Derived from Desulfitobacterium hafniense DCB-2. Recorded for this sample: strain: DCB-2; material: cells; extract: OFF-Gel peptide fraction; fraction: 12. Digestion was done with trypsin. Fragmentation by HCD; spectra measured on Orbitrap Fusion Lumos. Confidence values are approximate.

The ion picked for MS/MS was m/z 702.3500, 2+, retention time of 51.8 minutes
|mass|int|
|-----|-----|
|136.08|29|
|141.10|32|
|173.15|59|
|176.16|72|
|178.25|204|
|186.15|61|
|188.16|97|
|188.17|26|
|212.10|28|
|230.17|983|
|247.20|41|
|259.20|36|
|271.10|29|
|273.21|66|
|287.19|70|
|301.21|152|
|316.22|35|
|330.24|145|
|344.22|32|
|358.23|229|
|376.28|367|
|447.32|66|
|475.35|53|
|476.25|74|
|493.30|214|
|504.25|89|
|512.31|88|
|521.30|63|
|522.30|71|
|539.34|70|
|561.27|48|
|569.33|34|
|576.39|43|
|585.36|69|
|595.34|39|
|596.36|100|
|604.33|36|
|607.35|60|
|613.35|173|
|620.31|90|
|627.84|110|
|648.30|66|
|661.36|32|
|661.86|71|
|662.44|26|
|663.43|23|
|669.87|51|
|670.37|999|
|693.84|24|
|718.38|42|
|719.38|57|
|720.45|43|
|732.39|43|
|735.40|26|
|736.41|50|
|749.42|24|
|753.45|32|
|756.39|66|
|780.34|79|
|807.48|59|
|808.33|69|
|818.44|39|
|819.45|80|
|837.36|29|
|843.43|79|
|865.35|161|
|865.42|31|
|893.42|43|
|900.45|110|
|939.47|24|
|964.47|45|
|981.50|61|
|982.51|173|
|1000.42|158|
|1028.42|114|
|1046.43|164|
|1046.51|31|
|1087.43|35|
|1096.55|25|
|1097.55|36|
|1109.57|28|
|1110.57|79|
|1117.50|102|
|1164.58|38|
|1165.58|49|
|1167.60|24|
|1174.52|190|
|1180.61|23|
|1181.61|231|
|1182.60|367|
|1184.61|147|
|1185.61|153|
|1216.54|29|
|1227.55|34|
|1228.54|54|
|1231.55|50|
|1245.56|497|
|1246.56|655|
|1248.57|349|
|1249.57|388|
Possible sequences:
1) [TMT6plex]-GGC[Carbamidomethyl]GSC[Carbamidomethyl]GYK[TMT6plex] (confident, 99%)
Modifications: a TMT 6/10/11-plex tag on the N-terminus, carbamidomethylation on C3, carbamidomethylation on C6 and a TMT 6/10/11-plex tag on K9
Chemical formula: C52[13C]8H96N14[15N]2O18S2
Theoretical neutral mass: 1402.6739 Da
Share of listed intensity explained: 28%
Backbone bonds with an ion: 8 of 8
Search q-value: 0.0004
From protein: Radical SAM domain protein (Dhaf_3350, B8G2L8)
Residues: 290-298
Organism: Desulfitobacterium hafniense
Neutral mass: 1402.685 Da
Assignments: 230.17: whole tag; 376.28: y1; 865.35: b7; 1000.42: a8; 1028.42: b8; 900.45: y6; 1117.50: y8; 596.36: y3; 620.31: a5; 504.25: b3; 843.43: y5; 780.34: a6; 476.25: a3; 287.19: b1; 539.34: y2; 808.33: b6; 756.39: y4; 648.30: b5; 561.27: b4; 259.20: a1; 316.22: a2; 344.22: b2; 136.08: immonium Y; 837.36: a7; 693.84: precursor-NH3++